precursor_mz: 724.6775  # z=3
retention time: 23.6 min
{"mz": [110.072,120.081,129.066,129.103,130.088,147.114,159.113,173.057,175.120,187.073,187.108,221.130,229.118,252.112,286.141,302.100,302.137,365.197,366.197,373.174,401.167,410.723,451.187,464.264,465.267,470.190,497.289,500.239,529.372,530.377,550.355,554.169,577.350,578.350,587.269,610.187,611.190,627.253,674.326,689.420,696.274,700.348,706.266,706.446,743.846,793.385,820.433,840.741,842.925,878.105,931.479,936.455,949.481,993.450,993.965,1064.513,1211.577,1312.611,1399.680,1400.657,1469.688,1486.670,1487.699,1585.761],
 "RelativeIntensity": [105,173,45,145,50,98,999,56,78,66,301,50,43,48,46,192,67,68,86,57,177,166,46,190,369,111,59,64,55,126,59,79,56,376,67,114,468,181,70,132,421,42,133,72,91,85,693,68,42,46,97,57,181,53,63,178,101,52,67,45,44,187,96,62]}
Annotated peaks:
110.072 immonium H
120.081 immonium F
129.103 y1-H2O
130.088 y1-NH3
147.114 y1
159.113 a2
173.057 internal DG
187.073 internal GE
187.108 b2
229.118 internal EV
252.112 internal NH
286.141 internal GEV
302.100 internal DGE
302.137 b3
401.167 internal VDGE
410.723 y7 2+
451.187 internal STFD
470.190 b5-H2O
497.289 y4
587.269 b6
674.326 internal PPENHV
743.846 y13 2+
793.385 y14 2+
820.433 y7
842.925 y15 2+
931.479 y8-H2O
949.481 y8
993.450 y18 2+
1064.513 y9
1211.577 y10
1312.611 y11
1399.680 y12
1469.688 y13-NH3
1486.670 y13
1585.761 y14
Interpretation: SVDGEVVSSTFDEPPENHVK
Match confidence: high
Also possible: none close
Precursor error: +4.1 ppm; Matched intensity: 58%; Neutral mass: 2171.011 Da; Order taken from the database: S1-V2, G4-E5, P14-E16, N17-V19

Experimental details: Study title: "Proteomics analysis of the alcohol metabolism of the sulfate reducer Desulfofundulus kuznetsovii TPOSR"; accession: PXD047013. The sample was taken from Desulfofundulus sp. TPOSR. Sample conditions: strain: TPOSR (DSM 110707); genome: GCF_011393055.1; material: cells; treatment: lactate (20 mM) as electron donor; time: mid-exponential phase. The enzyme used for digestion was trypsin. Which instrument and fragmentation? Orbitrap Exploris 480 and HCD.